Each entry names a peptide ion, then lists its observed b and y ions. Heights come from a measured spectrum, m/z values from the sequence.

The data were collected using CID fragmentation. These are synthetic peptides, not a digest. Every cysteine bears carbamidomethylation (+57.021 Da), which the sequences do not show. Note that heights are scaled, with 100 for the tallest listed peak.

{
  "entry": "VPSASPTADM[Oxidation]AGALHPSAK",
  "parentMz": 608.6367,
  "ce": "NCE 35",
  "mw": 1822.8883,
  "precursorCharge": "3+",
  "mz_values": [197.1284,355.1976,390.7218,402.2347,426.2403,442.2296,499.7580,539.2936,557.2715,652.3777,691.8403,711.3672,723.4148,735.3563,770.8749,780.4363,814.3909,826.3941,839.3987,851.4734,862.9172,973.4295,1172.5253],
  "intensity_values": [7,5,7,22,5,7,10,17,5,12,54,12,7,32,17,20,100,7,5,7,24,5,2],
  "assignment": ["b2","b4","y8^2","y4","y9^2","b5","y10^2","y5","y11^2","y6","y14^2","b8","y7","y15^2","y16^2","y8","y17^2","b9","b18^2","y9","y18^2","b10","b13"]
}

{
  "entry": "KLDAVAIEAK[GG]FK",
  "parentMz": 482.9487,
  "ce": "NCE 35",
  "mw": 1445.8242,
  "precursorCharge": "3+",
  "mz_values": [147.1128,214.6288,242.1863,268.6632,294.1812,299.6816,304.1818,356.2236,357.2133,368.7030,420.7449,425.2451,428.2504,456.2635,460.7636,510.2979,527.3188,536.3191,545.8164,577.3324,598.3559,603.3299,607.3562,650.8666,659.8719,711.4399,736.3988,840.4825,849.4828,911.5197],
  "intensity_values": [3,2,1,2,34,6,10,16,3,12,23,43,5,8,10,3,29,40,2,20,100,6,76,6,8,52,67,17,6,3],
  "assignment": ["y1","b4^2","b2","y3^2","y2","b6^2","y4^2","b7^2","b3","y5^2","b8^2","y6^2","b4","b9^2","y7^2","y8^2","b5","y3","y9^2","b10^2","b6","y10^2","y4","b11^2","y11^2","b7","y5","b8","y6","b9"]
}

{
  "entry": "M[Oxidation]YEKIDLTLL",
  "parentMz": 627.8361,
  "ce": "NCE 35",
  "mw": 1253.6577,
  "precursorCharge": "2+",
  "mz_values": [245.1860,311.1060,346.2336,408.2655,440.1486,455.2230,459.3177,505.7468,554.3184,562.2888,568.2436,574.3447,681.3276,796.3546,815.5237,909.4387,944.5663,1010.4863,1123.5704],
  "intensity_values": [21,5,7,5,7,2,5,51,5,100,2,7,7,9,5,23,12,63,9],
  "assignment": ["y2","b2","y3","y7^2","b3","b7^2","y4","b8^2","y9^2","b9^2","b4","y5","b5","b6","y7","b7","y8","b8","b9"]
}

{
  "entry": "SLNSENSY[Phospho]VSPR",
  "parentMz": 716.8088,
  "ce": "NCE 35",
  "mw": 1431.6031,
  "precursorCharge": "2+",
  "mz_values": [272.1717,315.1663,359.2037,402.1983,451.6920,458.2722,516.2133,531.2409,559.7293,616.7508,645.2839,673.2928,701.3018,732.3159,788.3339,902.3768,975.3455,1031.4193,1074.4139,1118.4514,1161.4459,1232.4943,1258.4988],
  "intensity_values": [21,4,65,6,2,38,1,11,5,100,8,4,21,2,31,68,11,14,41,38,16,10,1],
  "assignment": ["y2","b3","y3","b4","y7^2","y4","y8^2","b5","y9^2","y10^2","b6","y11^2","y5","b7","y6","y7","b8","y8","b9","y9","b10","y10","b11"]
}

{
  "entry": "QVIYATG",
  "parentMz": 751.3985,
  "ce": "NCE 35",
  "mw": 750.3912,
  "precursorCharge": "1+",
  "mz_values": [228.1343,248.1241,341.2183,411.1874,504.2816,524.2715,575.3188,623.3399,676.3665],
  "intensity_values": [4,2,24,11,31,22,79,1,100],
  "assignment": ["b2","y3","b3","y4","b4","y5","b5","y6","b6"]
}

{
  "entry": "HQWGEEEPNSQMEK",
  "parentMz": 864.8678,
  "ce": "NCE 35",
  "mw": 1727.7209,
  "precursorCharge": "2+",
  "mz_values": [266.1248,276.1554,407.1959,417.1947,452.2041,509.2256,535.2545,597.7441,610.7586,622.2865,638.2681,639.2693,661.7734,727.2937,732.3090,736.3294,767.3107,791.8150,796.3383,833.3822,896.3533,962.4247,1091.4674,1107.4490,1194.4811,1220.5100,1277.5314,1322.5397,1453.5801,1463.6107,1582.6227,1591.6693],
  "intensity_values": [14,2,7,2,8,2,3,2,1,7,10,6,2,3,4,2,17,2,23,86,41,25,20,6,3,6,45,7,8,100,9,3],
  "assignment": ["b2","y2","y3","y7^2","b3","b4","y4","b10^2","y10^2","y5","b5","y11^2","b11^2","b12^2","y12^2","y6","b6","b13^2","y13^2","y7","b7","y8","y9","b9","b10","y10","y11","b11","b12","y12","b13","y13"]
}

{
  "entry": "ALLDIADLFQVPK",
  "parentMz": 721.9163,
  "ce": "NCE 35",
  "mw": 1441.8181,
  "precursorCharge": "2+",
  "mz_values": [244.1656,298.2125,343.2340,366.2262,413.2395,423.7396,459.2582,471.2926,526.3235,573.3137,597.3607,618.3610,629.8557,686.3978,712.3876,731.4450,825.4716,846.4720,917.5091,972.5400,1030.5931,1100.5986,1145.6201,1199.6670,1258.7042,1296.7198],
  "intensity_values": [20,5,10,3,15,1,7,12,31,5,15,14,86,7,86,7,9,26,100,14,10,13,36,37,5,3],
  "assignment": ["y2","b3","y3","y6^2","b4","y7^2","y8^2","y4","b5","y10^2","b6","y5","y11^2","y12^2","b7","y6","b8","y7","y8","b9","y9","b10","y10","b11","y11","b12"]
}

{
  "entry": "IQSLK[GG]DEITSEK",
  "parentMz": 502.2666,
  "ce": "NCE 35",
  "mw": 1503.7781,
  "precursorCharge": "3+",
  "mz_values": [242.1499,276.1554,289.1632,329.1819,342.7056,353.6845,363.1874,400.2191,411.1980,442.2660,464.2351,464.7404,521.2824,532.2669,571.8062,577.3192,588.8090,615.3223,632.3250,679.8436,684.4039,696.3542,706.3618,799.4308,821.3887,928.4734,1063.5266],
  "intensity_values": [24,3,3,8,7,2,10,10,3,9,61,20,6,15,4,29,8,2,100,5,7,76,10,6,16,3,1],
  "assignment": ["b2","y2","y5^2","b3","b5^2","y6^2","y3","b6^2","y7^2","b4","y4","b7^2","b8^2","y8^2","b9^2","y5","y9^2","b10^2","y10^2","b11^2","b5","y11^2","y6","b6","y7","b7","y8"]
}

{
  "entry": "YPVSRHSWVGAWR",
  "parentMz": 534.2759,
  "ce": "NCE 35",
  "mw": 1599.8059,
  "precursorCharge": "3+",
  "mz_values": [261.1234,360.1918,361.1983,370.6956,387.7059,414.2116,431.2219,432.2354,447.2238,489.2568,499.7514,507.2512,556.7855,577.8019,585.2961,588.3253,620.8147,670.8522,713.8544,719.3785,740.3839,774.4045,827.4158,861.4366],
  "intensity_values": [10,3,3,5,3,16,2,3,11,52,6,39,29,2,3,35,29,100,3,50,8,10,2,3],
  "assignment": ["b2","b3","y2","b6^2","y6^2","b7^2","y7^2","y3","b4","y4","y8^2","b8^2","b9^2","y9^2","b10^2","y5","b11^2","y11^2","b12^2","y12^2","b6","y6","b7","y7"]
}

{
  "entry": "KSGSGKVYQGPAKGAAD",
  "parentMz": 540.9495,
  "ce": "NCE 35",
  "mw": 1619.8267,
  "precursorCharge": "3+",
  "mz_values": [205.0819,315.1663,404.2216,461.2354,468.2509,489.2380,496.7616,532.2725,580.8066,602.8196,629.3253,631.3304,644.3726,673.3647,674.8464,686.3468,703.3572,708.8834,744.4019,746.8732,807.4359,814.4053,977.4687],
  "intensity_values": [1,2,1,3,2,2,11,4,3,1,6,3,5,1,1,13,11,3,7,100,2,1,2],
  "assignment": ["y2","y7^2","b8^2","y5","b9^2","y10^2","b10^2","y6","b12^2","y12^2","y7","y13^2","b7","b14^2","y14^2","y8","y15^2","b15^2","b16^2","y16^2","b8","y9","y10"]
}

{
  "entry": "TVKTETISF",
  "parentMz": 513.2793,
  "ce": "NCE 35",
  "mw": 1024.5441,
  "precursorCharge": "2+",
  "mz_values": [166.0863,201.1234,253.1183,280.1579,329.2183,366.2024,387.2238,413.2213,430.2660,430.7398,467.2500,559.3086,596.2926,660.3563,697.3403,773.4404,825.4352,860.4724],
  "intensity_values": [40,18,69,2,5,7,5,2,29,55,7,8,2,12,10,100,65,62],
  "assignment": ["y1","b2","y2","b5^2","b3","y3","b7^2","y7^2","b4","b8^2","y4","b5","y5","b6","y6","b7","y7","b8"]
}

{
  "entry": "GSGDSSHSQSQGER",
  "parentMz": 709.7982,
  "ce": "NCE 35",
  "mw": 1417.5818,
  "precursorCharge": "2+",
  "mz_values": [317.1092,361.1830,464.7152,489.2416,508.2312,551.7473,576.2736,609.2607,628.2321,637.7714,681.2875,704.3322,791.3642,843.3228,928.4232,930.3548,1015.4551,1058.4133,1102.4872,1244.4774],
  "intensity_values": [2,19,29,15,10,46,42,8,42,40,10,10,100,21,42,8,17,10,6,10],
  "assignment": ["b4","y3","y8^2","y4","y9^2","y10^2","y5","y11^2","b7","y12^2","y13^2","y6","y7","b9","y8","b10","y9","b11","y10","b13"]
}

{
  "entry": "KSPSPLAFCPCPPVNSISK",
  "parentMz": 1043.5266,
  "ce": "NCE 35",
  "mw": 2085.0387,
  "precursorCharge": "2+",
  "mz_values": [400.2191,434.2609,494.7497,497.2718,543.2761,548.3038,549.7842,610.3559,623.2914,629.7996,647.3723,671.8177,681.3930,703.3338,738.8524,744.4250,769.8784,795.3943,828.4614,841.4778,843.9207,870.4158,887.4368,926.9579,935.9631,970.4739,979.4791,988.4921,1001.5084,1085.5448,1098.5612,1245.5754,1258.5918,1342.6283,1405.6603,1439.6810,1476.6974,1538.7494,1589.7815,1652.7924,1686.8342,1739.8243,1773.8662,1852.9084,1870.9189,1939.9404],
  "intensity_values": [8,8,4,10,4,18,4,8,2,2,4,4,10,4,6,8,6,4,24,80,47,12,8,14,98,37,82,51,31,4,100,55,80,6,43,2,33,18,4,10,24,4,4,4,6,2],
  "assignment": ["b4","y4","b9^2","b5","b10^2","y5","y10^2","b6","b11^2","y11^2","y6","b12^2","b7","y12^2","y13^2","y7","b14^2","y14^2","b8","y8","y15^2","b16^2","y16^2","b17^2","y17^2","b18^2","y18^2","b9","y9","b10","y10","b11","y11","b12","y12","b13","y13","b14","y14","b15","y15","b16","y16","b17","y17","b18"]
}

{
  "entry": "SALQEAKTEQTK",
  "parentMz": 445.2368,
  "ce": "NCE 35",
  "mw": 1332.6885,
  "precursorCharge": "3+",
  "mz_values": [159.0764,272.1605,403.2243,467.7456,531.7749,588.3170,606.3093,623.8355],
  "intensity_values": [6,2,5,2,11,100,2,6],
  "assignment": ["b2","b3","y7^2","y8^2","y9^2","y10^2","y5","y11^2"]
}